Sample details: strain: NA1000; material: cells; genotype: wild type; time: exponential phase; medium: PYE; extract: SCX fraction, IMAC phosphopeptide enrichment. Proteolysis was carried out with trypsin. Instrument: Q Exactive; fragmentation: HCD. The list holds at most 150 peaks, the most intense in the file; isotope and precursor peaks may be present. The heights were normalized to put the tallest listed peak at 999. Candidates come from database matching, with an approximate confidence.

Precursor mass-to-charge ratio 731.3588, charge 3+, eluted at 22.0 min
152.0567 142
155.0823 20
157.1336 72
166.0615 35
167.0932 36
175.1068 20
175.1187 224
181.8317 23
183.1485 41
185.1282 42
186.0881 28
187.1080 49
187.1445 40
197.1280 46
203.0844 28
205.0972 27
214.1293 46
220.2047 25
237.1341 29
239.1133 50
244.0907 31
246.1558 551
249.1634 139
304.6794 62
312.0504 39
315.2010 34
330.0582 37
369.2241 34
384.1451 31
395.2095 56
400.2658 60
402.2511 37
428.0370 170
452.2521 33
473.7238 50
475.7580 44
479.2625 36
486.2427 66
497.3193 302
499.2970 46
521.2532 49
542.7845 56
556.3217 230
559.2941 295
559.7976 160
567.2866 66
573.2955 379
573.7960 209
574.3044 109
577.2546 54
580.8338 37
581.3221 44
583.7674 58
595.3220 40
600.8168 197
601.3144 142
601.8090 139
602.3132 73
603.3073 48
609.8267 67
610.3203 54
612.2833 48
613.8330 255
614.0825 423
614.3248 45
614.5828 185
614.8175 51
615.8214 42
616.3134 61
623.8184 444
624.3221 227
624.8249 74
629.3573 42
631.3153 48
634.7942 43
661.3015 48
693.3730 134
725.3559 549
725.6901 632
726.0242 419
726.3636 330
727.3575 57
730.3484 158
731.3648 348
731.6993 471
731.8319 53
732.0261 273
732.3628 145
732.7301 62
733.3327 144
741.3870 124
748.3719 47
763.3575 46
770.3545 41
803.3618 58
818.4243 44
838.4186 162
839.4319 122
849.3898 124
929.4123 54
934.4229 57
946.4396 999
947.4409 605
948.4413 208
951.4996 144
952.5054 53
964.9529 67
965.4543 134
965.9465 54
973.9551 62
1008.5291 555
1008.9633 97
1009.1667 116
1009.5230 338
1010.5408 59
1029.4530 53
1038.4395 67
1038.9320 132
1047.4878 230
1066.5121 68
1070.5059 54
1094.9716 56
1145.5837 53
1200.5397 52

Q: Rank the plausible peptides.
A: GRLFYSNLGHTPSTWNDAR (prob. 0.99)

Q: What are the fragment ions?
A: 175.1187 = y1; 246.1558 = y2; 661.3015 = y5; 849.3898 = y7; 946.4396 = y8; 473.7238 = y8²⁺; 1047.4878 = y9; 214.1293 = b2; 838.4186 = b7; 951.4996 = b8; 1008.5291 = b9; 1145.5837 = b10; 573.2955 = b10²⁺; 623.8184 = b11²⁺; 973.9551 = b17²⁺; 929.4123 = y8-NH3; 583.7674 = y10-H2O²⁺; 612.2833 = y11-H2O²⁺; 614.8175 = b11-H2O²⁺; 964.9529 = b17-H2O²⁺; 965.4543 = b17-NH3²⁺; 725.3559 = precursor-H2O³⁺; 239.1133 = int HT; 573.7960 = b10²⁺ 13C; 624.3221 = b11²⁺ 13C; 624.8249 = b11²⁺ 13C2; 725.6901 = precursor-H2O³⁺ 13C; 726.0242 = precursor-H2O³⁺ 13C2; 726.3636 = precursor-H2O³⁺ 13C3; 947.4409 = y8 13C; 948.4413 = y8 13C2; 952.5054 = b8 13C